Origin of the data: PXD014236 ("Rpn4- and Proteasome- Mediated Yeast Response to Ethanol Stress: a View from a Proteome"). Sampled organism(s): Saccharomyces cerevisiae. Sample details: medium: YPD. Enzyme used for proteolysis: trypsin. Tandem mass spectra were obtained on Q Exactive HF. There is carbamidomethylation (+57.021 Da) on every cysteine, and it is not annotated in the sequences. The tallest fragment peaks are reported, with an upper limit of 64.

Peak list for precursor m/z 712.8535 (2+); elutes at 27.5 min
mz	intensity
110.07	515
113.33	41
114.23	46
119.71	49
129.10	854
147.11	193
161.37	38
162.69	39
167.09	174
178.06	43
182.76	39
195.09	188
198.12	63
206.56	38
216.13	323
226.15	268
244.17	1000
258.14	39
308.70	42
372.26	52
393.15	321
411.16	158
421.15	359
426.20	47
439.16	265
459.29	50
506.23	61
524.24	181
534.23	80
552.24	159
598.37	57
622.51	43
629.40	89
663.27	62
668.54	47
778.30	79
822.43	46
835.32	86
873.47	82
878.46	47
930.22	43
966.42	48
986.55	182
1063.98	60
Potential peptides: {"EDGHLEDGLSKPK": "99%"}
Modified residues: none
Share of listed intensity explained: 83%
Backbone bonds with an ion: 7 of 12
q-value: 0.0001
Residues whose order the peaks leave open: E1-H4, E6-D7, G8-L9
Explained peaks: 110.07 -> Imm-H | 129.10 -> y1-H2O | 147.11 -> y1 | 167.09 -> internal-GH-CO | 195.09 -> internal-GH | 198.12 -> internal-SK-H2O | 216.13 -> internal-SK | 226.15 -> y2-H2O | 244.17 -> y2 | 258.14 -> internal-GLS | 372.26 -> y3 | 411.16 -> a4 | 421.15 -> b4-H2O | 439.16 -> b4 | 459.29 -> y4 | 524.24 -> a5 | 534.23 -> b5-H2O | 552.24 -> b5 | 629.40 -> y6 | 663.27 -> b6-H2O | 778.30 -> b7-H2O | 835.32 -> b8-H2O | 873.47 -> y8 | 966.42 -> b9 | 986.55 -> y9